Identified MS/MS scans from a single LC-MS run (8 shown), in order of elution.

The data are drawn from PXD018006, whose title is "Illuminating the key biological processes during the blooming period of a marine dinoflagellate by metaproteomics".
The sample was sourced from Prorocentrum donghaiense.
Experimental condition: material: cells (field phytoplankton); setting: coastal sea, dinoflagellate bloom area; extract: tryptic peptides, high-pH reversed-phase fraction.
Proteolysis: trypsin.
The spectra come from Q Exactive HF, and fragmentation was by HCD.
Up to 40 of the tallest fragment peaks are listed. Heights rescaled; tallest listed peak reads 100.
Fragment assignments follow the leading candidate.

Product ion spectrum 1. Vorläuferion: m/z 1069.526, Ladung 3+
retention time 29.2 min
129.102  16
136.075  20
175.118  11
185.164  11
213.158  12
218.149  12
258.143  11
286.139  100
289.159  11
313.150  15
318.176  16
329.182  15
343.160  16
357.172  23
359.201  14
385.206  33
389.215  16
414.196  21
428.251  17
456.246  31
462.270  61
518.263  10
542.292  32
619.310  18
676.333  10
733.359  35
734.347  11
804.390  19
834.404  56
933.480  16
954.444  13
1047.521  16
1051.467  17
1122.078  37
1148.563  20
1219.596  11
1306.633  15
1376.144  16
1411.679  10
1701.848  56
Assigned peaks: [(136.075, "imm Y"), (175.118, "y1"), (185.164, "int. IV-CO"), (213.158, "int. IV"), (258.143, "a3"), (286.139, "b3"), (289.159, "y3"), (313.150, "int. PSQ"), (329.182, "int. QLS"), (385.206, "b4"), (414.196, "int. PSQT"), (428.251, "a5"), (456.246, "b5"), (518.263, "y6"), (542.292, "int. PSQTK"), (619.310, "b6"), (676.333, "y8"), (733.359, "y9"), (734.347, "b7"), (834.404, "y10"), (933.480, "y11"), (1047.521, "y12"), (1122.078, "y24^2+"), (1148.563, "y13"), (1219.596, "y14"), (1306.633, "y15"), (1376.144, "y28^2+"), (1411.679, "y29^2+"), (1701.848, "y19")]
Candidates: {"GDIVAYDTEPSQTKPGQLSATNVTGGTGTAGGR": 0.99}
Formula: C133H216N40O52 | Backbone bonds with an ion: 18 of 32 | Observed mass: 3205.556 Da

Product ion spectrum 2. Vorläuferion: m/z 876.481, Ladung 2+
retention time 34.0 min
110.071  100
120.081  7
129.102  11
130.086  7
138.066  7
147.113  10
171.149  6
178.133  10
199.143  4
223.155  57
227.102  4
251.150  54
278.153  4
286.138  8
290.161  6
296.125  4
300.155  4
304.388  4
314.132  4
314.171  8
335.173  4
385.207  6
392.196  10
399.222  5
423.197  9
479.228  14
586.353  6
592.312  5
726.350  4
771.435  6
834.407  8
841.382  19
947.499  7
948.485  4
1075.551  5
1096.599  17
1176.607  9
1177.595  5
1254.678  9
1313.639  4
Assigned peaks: [(129.102, "y1-H2O"), (130.086, "y1-NH3"), (147.113, "y1"), (171.149, "a2"), (199.143, "b2"), (314.171, "b3"), (385.207, "b4"), (586.353, "y6"), (771.435, "y8"), (1096.599, "y11"), (1254.678, "y13")]
Candidates: {"VVDALGTPIDGQGPIATK": 0.90}
Formula: C77H130N20O26 | Backbone bonds with an ion: 8 of 17 | Observed mass: 1750.947 Da
Likely also present: HLGDFGVDPESASHTQINQLSGGMK (3+), giving b2 251.150, y2 278.153, y3 335.173, y4 392.196, b4 423.197, y5 479.228, y6 592.312, b8 841.382, y9 947.499, y10 1075.551, y11 1176.607

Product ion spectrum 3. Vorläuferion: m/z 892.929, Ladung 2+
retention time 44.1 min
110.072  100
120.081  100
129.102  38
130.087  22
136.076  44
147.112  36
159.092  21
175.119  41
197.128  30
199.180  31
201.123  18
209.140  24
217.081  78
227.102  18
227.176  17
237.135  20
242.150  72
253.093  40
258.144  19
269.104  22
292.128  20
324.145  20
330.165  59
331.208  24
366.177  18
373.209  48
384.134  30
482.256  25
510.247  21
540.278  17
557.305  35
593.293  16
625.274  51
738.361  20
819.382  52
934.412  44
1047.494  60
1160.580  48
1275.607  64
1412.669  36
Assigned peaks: [(110.072, "imm H"), (175.119, "y1"), (199.180, "int. II-CO"), (227.102, "int. PE"), (227.176, "int. II"), (242.150, "b3"), (253.093, "int. HD"), (331.208, "y3"), (366.177, "int. HDI"), (384.134, "int. MHD"), (482.256, "a5"), (510.247, "b5"), (540.278, "y5-NH3"), (557.305, "y5"), (625.274, "b6"), (738.361, "b7"), (819.382, "y7"), (934.412, "y8"), (1047.494, "y9"), (1160.580, "y10"), (1275.607, "y11"), (1412.669, "y12")]
Candidates: {"AAVMHDIIDMMPEGVR": 0.99}
Formula: C75H125N21O23S3 | Backbone bonds with an ion: 10 of 15 | Observed mass: 1783.843 Da

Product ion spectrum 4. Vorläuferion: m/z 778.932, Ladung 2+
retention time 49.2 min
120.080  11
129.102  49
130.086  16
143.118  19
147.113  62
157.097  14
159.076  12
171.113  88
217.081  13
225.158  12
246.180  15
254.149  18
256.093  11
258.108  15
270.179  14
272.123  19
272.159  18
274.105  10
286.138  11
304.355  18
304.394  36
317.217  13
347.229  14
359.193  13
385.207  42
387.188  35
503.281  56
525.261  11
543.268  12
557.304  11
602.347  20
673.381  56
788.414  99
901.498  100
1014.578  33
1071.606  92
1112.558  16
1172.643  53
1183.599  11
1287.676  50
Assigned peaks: [(129.102, "y1-H2O"), (130.086, "y1-NH3"), (143.118, "a2"), (147.113, "y1"), (157.097, "int. GV"), (159.076, "int. TG"), (171.113, "b2"), (217.081, "int. DT"), (246.180, "y2"), (254.149, "int. TGL-H2O"), (258.108, "int. GEA"), (270.179, "b3"), (272.123, "int. GVD"), (272.159, "int. TGL"), (286.138, "int. DAV"), (317.217, "y3"), (385.207, "b4"), (387.188, "int. DTGL"), (503.281, "y5"), (525.261, "b6-H2O"), (543.268, "b6"), (602.347, "y6"), (673.381, "y7"), (788.414, "y8"), (901.498, "y9"), (1014.578, "y10"), (1071.606, "y11"), (1172.643, "y12"), (1287.676, "y13")]
Candidates: {"LGVDTGLLDAVGEAVK": 0.99}
Formula: C68H117N17O24 | Backbone bonds with an ion: 13 of 15 | Observed mass: 1555.849 Da

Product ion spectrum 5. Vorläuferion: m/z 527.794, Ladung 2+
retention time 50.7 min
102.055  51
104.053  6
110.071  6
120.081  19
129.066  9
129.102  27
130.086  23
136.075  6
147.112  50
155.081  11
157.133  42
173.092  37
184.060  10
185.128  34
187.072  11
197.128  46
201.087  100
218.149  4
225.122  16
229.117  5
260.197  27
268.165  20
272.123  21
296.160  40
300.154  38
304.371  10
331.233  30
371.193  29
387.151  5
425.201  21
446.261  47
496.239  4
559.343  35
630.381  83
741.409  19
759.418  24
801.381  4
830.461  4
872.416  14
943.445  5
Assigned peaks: [(102.055, "imm E"), (129.102, "y1-H2O"), (130.086, "y1-NH3"), (147.112, "y1"), (157.133, "int. LA-CO"), (173.092, "int. AE-CO"), (185.128, "int. LA"), (187.072, "int. DA"), (197.128, "a2"), (201.087, "int. AE"), (225.122, "b2"), (229.117, "int. ID"), (260.197, "y2"), (268.165, "a3"), (272.123, "int. AEA"), (296.160, "b3"), (300.154, "int. AID"), (331.233, "y3"), (371.193, "int. AIDA"), (425.201, "b4"), (446.261, "y4"), (496.239, "b5"), (559.343, "y5"), (630.381, "y6"), (741.409, "y7-H2O"), (759.418, "y7"), (830.461, "y8")]
Candidates: {"[Gln->pyro-Glu]-QLAEAIDALK": 0.99}
Formula: C47H79N11O16 | Backbone bonds with an ion: 8 of 9 | Observed mass: 1053.573 Da

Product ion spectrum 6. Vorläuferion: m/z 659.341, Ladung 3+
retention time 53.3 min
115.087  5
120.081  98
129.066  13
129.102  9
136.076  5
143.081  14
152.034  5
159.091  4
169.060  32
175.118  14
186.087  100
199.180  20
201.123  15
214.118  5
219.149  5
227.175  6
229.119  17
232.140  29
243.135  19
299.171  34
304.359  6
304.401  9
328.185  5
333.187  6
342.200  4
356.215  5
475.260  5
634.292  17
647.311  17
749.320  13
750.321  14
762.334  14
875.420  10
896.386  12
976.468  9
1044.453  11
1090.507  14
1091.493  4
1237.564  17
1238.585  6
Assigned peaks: [(120.081, "imm F"), (175.118, "y1"), (232.140, "y2"), (328.185, "int. VEV"), (342.200, "int. LVE"), (475.260, "y4"), (647.311, "y6"), (762.334, "y7"), (875.420, "y8"), (976.468, "y9"), (1090.507, "y10"), (1237.564, "y11")]
Candidates: {"AQLVEVVFNTLDGDKDGR": 0.98}
Formula: C85H138N24O30 | Backbone bonds with an ion: 9 of 17 | Observed mass: 1975.001 Da

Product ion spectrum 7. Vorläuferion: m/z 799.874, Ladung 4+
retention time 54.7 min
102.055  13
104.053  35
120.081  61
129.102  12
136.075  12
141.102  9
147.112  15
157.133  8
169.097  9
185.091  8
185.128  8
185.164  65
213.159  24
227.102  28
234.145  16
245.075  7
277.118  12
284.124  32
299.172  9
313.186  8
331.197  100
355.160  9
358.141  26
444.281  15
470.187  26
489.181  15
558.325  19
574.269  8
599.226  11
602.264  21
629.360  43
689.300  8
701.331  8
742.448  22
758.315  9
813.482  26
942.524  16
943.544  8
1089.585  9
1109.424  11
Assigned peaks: [(102.055, "imm E"), (104.053, "imm M"), (120.081, "imm F"), (129.102, "y1-H2O"), (141.102, "int. PA-CO"), (147.112, "y1"), (157.133, "int. AL-CO"), (169.097, "int. PA"), (185.091, "int. PS"), (185.128, "int. AL"), (185.164, "a2"), (213.159, "b2"), (227.102, "int. PE"), (234.145, "y2"), (245.075, "int. DE"), (277.118, "int. FE"), (284.124, "int. DPA"), (299.172, "int. LAN"), (313.186, "y3-H2O"), (331.197, "y3"), (355.160, "int. PADA"), (358.141, "int. PEM"), (444.281, "y4"), (470.187, "int. PADAD"), (489.181, "int. PEMM"), (558.325, "y5"), (599.226, "int. PADADE"), (602.264, "int. PEMML"), (629.360, "y6"), (689.300, "int. PEMMLS"), (701.331, "b6"), (742.448, "y7"), (813.482, "y8"), (942.524, "y9"), (1089.585, "y10")]
Candidates: {"LVPEMMLSSMSDPADADESTFEALANLPSK": 0.90}
Formula: C136H218N32O50S3 | Backbone bonds with an ion: 12 of 29 | Observed mass: 3195.467 Da

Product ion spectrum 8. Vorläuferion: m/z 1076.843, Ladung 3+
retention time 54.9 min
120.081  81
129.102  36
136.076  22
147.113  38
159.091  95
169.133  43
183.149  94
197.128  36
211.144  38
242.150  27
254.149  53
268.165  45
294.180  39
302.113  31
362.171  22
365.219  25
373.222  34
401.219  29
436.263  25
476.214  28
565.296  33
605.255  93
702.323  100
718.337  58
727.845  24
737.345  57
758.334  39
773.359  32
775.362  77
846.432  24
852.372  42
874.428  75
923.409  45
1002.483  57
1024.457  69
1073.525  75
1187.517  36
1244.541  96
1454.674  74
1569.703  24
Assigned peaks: [(120.081, "imm F"), (129.102, "y1-H2O"), (136.076, "imm Y"), (147.113, "y1"), (159.091, "imm W"), (183.149, "int. PL-CO"), (211.144, "int. PL"), (268.165, "int. PLG"), (294.180, "y2"), (302.113, "int. WD"), (365.219, "y3"), (565.296, "y5"), (727.845, "y14^2+"), (737.345, "y7"), (852.372, "y8"), (923.409, "y9"), (1024.457, "y10"), (1187.517, "y11"), (1244.541, "y12"), (1454.674, "y14"), (1569.703, "y15")]
Candidates: {"AFENELGVQAPLGFWDPIGYTADGDEAAFK": 0.90}
Formula: C149H210N34O47 | Backbone bonds with an ion: 12 of 29 | Observed mass: 3227.507 Da